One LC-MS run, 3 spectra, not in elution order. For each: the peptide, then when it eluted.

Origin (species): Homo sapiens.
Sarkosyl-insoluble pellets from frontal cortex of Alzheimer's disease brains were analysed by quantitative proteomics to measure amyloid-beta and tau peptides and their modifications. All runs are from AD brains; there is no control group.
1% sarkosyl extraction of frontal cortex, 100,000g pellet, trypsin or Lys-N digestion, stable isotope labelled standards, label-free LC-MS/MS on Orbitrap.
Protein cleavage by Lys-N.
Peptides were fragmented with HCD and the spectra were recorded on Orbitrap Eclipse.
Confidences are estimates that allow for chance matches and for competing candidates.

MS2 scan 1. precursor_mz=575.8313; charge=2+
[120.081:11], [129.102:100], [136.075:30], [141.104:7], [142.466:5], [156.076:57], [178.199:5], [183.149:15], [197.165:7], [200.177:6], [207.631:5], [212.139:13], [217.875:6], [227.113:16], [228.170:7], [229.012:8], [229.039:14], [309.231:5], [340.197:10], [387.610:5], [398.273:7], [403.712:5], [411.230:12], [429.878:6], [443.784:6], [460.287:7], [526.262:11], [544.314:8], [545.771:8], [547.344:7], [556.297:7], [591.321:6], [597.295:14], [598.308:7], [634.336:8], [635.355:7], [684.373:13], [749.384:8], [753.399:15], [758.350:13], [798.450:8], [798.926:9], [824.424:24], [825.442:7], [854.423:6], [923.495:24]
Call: KVVAGVAN(deam)ALAH [confident]
Peak assignments: y1 at 156.076 | a2 at 200.177 | y2 at 227.113 | b2 at 228.170 | b3-18 at 309.231 | y3 at 340.197 | b4 at 398.273 | y4 at 411.230 | y5 at 526.262 | y6 at 597.295 | y8 at 753.399 | y9 at 824.424 | y10 at 923.495
tR = 36.6 min

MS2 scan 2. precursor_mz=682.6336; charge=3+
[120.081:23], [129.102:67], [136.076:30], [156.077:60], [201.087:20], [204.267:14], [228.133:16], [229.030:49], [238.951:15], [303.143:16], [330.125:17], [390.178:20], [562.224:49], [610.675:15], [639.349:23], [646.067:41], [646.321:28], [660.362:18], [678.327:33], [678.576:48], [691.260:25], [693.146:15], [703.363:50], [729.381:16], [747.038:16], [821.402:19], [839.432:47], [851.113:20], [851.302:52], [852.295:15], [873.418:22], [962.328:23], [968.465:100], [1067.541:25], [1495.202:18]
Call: KTVYFAEEVQC(cam)EGN(deam)SFH [confident]
Peak assignments: immonium F at 120.081 | immonium Y at 136.076 | y1 at 156.077 | internal-AE at 201.087 | internal-VQ at 228.133 | y2 at 303.143 | y3 at 390.178 | y5 at 562.224 | b5 at 639.349 | b11^2 at 678.327 | y6 at 691.260 | b7 at 839.432 | y7 at 851.302 | y8-17 at 962.328 | b8 at 968.465 | b9 at 1067.541
tR = 62.1 min

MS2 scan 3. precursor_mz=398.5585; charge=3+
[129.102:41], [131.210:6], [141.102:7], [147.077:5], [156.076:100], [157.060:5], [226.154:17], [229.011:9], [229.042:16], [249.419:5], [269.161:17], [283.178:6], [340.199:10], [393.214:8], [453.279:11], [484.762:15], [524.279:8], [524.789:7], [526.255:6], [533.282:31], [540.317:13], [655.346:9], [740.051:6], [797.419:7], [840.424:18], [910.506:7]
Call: KPKGQN(deam)SLALH [fairly confident]; else KPKGQ(deam)NSLALH [doubtful]
Peak assignments under the best match: y1 at 156.076 | b2 at 226.154 | y2 at 269.161 | internal-PKG at 283.178 | y3 at 340.199 | y4 at 453.279 | y9^2 at 484.762 | y10-18^2 at 524.279 | y10^2 at 533.282 | y5 at 540.317 | y6 at 655.346 | y8 at 840.424
tR = 20.8 min